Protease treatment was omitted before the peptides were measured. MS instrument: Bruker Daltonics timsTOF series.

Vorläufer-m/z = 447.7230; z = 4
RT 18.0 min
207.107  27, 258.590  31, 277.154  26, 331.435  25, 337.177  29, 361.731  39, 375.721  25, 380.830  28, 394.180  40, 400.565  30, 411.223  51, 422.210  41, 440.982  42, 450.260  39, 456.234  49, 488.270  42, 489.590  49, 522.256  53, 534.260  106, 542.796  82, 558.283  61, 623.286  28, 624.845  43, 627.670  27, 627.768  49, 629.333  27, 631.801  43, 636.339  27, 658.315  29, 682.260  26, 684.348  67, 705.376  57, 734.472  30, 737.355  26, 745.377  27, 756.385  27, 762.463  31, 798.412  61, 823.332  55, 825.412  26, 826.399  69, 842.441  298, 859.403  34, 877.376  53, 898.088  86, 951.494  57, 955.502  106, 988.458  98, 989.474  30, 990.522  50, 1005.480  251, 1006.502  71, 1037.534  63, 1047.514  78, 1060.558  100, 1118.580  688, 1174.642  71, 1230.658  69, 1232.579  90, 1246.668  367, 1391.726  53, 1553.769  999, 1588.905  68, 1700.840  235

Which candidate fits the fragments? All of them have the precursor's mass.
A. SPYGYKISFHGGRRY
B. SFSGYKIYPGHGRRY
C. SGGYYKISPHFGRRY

B. b and y ions that find a matching peak: 3 for A, 10 for B and 1 for C.

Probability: 0.99
Peak annotations: 207.107 (a2), 277.154 (internal-IY), 489.590 (y12³⁺), 522.256 (b9²⁺), 534.260 (y4-NH3), 705.376 (y11²⁺), 745.377 (y6), 825.412 (y7-NH3), 842.441 (y7), 988.458 (y8-NH3), 989.474 (y8-NH3 isotope), 1005.480 (y8), 1118.580 (y9), 1246.668 (y10), 1553.769 (y13), 1700.840 (y14)